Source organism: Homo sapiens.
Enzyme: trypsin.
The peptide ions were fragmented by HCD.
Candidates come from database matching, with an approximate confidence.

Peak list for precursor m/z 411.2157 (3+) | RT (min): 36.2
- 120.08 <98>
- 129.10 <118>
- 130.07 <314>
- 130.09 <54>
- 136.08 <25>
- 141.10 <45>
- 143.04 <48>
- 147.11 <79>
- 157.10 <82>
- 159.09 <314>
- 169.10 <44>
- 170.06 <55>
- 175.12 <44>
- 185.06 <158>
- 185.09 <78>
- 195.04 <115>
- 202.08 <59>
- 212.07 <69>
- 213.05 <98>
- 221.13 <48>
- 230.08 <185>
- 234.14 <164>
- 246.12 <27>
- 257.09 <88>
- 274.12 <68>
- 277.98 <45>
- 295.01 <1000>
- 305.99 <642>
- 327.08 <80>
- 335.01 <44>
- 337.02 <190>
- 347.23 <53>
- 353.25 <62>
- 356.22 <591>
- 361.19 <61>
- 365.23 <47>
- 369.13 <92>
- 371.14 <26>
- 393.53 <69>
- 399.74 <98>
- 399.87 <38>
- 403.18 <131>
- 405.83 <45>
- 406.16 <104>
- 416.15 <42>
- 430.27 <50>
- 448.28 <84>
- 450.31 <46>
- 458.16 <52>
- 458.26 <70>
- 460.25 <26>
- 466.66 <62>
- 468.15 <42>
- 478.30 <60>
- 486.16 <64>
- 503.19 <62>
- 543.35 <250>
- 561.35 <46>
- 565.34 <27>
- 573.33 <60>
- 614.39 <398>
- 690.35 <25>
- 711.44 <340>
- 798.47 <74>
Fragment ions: 129.10 y1-H2O; 130.09 y1-NH3; 141.10 PA-CO internal; 147.11 y1; 157.10 SP-CO internal; 159.09 imm W; 169.10 PA internal; 185.09 SP internal; 202.08 a2; 212.07 b2-H2O; 213.05 b2-NH3; 230.08 b2; 234.14 y2; 246.12 WS-CO internal; 274.12 WS internal; 347.23 y3; 356.22 y7-H2O++; 365.23 y7++; 399.74 y8-H2O++; 416.15 b3; 430.27 y4-H2O; 448.28 y4; 486.16 b4-NH3; 503.19 b4; 543.35 y5-H2O; 561.35 y5; 614.39 y6-H2O; 711.44 y7-H2O; 798.47 y8-H2O
Match: DNWSPALTISK (0.99)
Mods: none
Formula: C55H86N14O18
Error: +0.7 ppm
Intensity explained: 47%
Measured neutral mass: 1230.625 Da